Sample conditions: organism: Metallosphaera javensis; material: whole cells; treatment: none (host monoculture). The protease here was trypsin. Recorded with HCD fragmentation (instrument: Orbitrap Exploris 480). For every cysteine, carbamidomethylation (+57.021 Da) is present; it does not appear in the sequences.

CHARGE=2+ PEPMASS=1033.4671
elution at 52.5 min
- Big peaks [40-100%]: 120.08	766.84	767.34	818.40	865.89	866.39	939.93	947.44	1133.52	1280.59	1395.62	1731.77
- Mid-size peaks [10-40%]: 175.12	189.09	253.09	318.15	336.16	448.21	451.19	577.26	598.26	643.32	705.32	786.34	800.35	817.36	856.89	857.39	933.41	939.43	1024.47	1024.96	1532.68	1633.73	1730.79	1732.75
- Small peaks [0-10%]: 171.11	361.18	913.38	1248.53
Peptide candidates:
1) TSFPTHDFWELQESGER [99%]
Modifications: none
Precursor error: +0.9 ppm
Share of listed intensity explained: 90%
Bond coverage: 14 of 16
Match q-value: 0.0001
Assignments: y14 2+ M+1 = 866.39; imm(F) = 120.08; y11 = 1395.62; y14 2+ = 865.89; y10 = 1280.59; y9 = 1133.52; y12 2+ M+1 = 767.34; y12 2+ = 766.84; y8 = 947.44; y15 2+ M+1 = 939.93; y7 = 818.40; y12 = 1532.68; b3-H2O = 318.15; int(PTHD) = 451.19; y4 = 448.21; y1 = 175.12; y15 2+ = 939.43; y13 = 1633.73; y6 = 705.32; precursor-NH3 2+ = 1024.96; b7 = 786.34; int(HD) = 253.09; int(PTHDF) = 598.26; y5 = 577.26; b2 = 189.09; y14-NH3 2+ = 857.39; precursor-H2O 2+ = 1024.47; y13 2+ = 817.36; int(PTH) = 336.16; y14-H2O 2+ = 856.89; b8 = 933.41; b10 = 1248.53; y3 = 361.18